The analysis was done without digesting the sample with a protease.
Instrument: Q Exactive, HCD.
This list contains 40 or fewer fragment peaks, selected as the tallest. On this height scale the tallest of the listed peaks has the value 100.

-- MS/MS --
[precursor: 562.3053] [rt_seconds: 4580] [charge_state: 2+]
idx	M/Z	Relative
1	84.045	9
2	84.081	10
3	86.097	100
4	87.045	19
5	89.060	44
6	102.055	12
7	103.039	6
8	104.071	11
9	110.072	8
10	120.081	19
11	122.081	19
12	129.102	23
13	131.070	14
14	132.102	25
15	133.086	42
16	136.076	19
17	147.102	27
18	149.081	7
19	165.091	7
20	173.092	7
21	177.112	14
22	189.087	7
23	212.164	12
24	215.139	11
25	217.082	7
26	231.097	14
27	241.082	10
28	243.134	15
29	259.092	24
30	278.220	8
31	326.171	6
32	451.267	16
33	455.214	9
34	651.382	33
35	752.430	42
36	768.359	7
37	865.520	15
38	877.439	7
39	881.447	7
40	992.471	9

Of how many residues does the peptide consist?
9 residues long.

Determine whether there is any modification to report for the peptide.
No, none.

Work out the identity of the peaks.
132.102: y1
451.267: y3
651.382: y5
752.430: y6
865.520: y7
259.092: b2
241.082: b2-H2O
455.214: b4-H2O
102.055: a1
231.097: a2
189.087: int(TS)
215.139: int(IT)
243.134: int(EI)
84.045: Imm-E-H2O
86.097: Imm-L/I
136.076: Imm-Y

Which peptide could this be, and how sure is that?
EEITSIYRL (confident, 99%)